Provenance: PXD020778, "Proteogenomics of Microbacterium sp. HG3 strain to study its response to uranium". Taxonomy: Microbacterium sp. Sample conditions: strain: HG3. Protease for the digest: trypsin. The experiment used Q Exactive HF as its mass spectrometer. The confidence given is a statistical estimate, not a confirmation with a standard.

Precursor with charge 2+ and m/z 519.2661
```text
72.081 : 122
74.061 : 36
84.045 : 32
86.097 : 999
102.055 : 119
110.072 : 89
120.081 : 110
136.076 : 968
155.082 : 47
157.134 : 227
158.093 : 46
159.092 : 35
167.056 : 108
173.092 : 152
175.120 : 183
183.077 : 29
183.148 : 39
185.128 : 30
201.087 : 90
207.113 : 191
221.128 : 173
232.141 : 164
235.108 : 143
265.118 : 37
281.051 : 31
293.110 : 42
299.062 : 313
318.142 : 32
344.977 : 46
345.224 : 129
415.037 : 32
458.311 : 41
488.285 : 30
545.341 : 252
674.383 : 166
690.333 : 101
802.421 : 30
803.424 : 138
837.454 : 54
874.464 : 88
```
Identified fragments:
y(1) +R	175.120
y(2) +G	232.141
y(3) +L	345.224
y(4) +I	458.311
y(5) +S	545.341
y(6) +E	674.383
y(7) +Y	837.454
b(2) +EA	201.087
y(1)-NH3	158.093
b(2)-H2O	183.077
a(1)	102.055
a(2)	173.092
int. AY-CO	207.113
int. AY	235.108
immonium E-H2O	84.045
immonium L/I	86.097
immonium Y	136.076
First choice: EAYESILGR - near certain
PTMs: none
Chemical formula: C45H72N12O16
Calculated mass: 1036.5189 Da
Precursor error: -1.2 ppm